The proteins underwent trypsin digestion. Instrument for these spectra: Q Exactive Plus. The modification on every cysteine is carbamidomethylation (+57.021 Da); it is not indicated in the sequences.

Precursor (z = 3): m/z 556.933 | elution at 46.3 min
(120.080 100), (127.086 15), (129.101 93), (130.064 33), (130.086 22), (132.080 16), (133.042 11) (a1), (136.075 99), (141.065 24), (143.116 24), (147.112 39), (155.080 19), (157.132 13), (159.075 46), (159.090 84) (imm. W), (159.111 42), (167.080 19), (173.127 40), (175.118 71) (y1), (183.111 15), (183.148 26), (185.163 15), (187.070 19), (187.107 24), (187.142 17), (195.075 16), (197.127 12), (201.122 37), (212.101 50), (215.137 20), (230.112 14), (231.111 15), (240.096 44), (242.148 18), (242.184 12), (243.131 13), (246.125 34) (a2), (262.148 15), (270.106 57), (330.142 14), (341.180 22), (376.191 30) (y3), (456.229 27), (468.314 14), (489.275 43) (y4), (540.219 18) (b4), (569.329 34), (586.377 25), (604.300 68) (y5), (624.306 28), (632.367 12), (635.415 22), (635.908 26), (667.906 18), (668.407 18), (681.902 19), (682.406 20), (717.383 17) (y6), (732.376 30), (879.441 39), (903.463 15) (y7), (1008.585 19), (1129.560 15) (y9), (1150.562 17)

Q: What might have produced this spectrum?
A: CIEHPEWLDISNR (prob. 99%)

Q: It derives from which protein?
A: very-long-chain (3R)-3-hydroxyacyl-CoA dehydratase (PHATRDRAFT_44831, B7FVT1), residues 385 to 397.